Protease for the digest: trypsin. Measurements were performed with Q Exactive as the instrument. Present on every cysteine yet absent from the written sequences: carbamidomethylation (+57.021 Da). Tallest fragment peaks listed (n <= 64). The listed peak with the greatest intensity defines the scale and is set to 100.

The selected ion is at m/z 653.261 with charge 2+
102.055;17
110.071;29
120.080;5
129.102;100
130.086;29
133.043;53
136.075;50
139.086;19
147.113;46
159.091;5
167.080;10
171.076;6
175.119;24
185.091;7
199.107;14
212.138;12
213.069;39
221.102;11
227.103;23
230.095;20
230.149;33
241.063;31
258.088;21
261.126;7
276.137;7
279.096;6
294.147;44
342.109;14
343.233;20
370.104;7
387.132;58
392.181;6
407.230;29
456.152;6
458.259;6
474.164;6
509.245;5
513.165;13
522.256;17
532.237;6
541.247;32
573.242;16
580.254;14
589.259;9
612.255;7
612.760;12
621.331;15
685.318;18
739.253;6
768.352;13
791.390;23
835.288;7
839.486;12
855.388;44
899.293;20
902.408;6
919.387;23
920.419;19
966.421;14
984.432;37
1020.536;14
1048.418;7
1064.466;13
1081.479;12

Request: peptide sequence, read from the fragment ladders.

With m/z 653.261 and charge 2+, the precursor has a neutral mass of 1304.507 Da.

The y series is read from the C-terminus and starts from water plus a proton (19.018):
y1 147.113: +128.095 = K
y2 294.147: +147.034 = M(+15.99)
y3 407.230: +113.083 = L/I
y4 522.256: +115.026 = D
y5 685.318: +163.062 = Y
y7 919.387: +234.069 = perhaps M(+15.99) + S (order unknown)
y8 1048.418: +129.031 = E
Subtract the last y ion from the whole peptide (MH+): 257.10 = perhaps A + W, or C(+57.02) + P, or E + Q (order unknown)

b series, read from the N-terminus, starting from a proton (1.007):
b2 258.088: +257.081 = perhaps C(+57.02) + P (order unknown)
b3 387.132: +129.044 = E
b4 474.164: +87.032 = S
b? 899.293: +425.129 = a stretch that the mass alone does not identify
Taking water and the last b ion from MH+ leaves 388.21 = a stretch that the mass alone does not identify

The complement of y 685.318 lies 147.04 from b 474.164: M(+15.99)

From these steps alone: [257.081 Da]ESM[+15.9949]YDLM[+15.9949]K. Each L may be isoleucine.

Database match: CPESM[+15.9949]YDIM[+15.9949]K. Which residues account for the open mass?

257.081 = C[+57.0215]P (calculated 257.083)
Total: 1304.509 Da calculated, 1304.507 Da from the precursor.

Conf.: 0.99
Peak annotations:
102.055 immonium E
129.102 y1-H2O+
130.086 y1-NH3+
133.043 a1+
136.075 immonium Y
147.113 y1+
230.095 a2+
230.149 y2-CH4SO+
258.088 b2+
276.137 y2-H2O+
294.147 y2+
343.233 y3-CH4SO+
387.132 b3+
392.181 internal-YDI
407.230 y3+
456.152 b4-H2O+
458.259 y4-CH4SO+
474.164 b4+
513.165 internal-SM[+15.9949]YD
522.256 y4+
541.247 y9-CH4SO++
573.242 y9++
685.318 y5+
739.253 internal-PESM[+15.9949]YD
768.352 y6-CH4SO+
835.288 b7-CH4SO+
855.388 y7-CH4SO+
899.293 b7+
919.387 y7+
984.432 y8-CH4SO+
1048.418 y8+
1081.479 y9-CH4SO+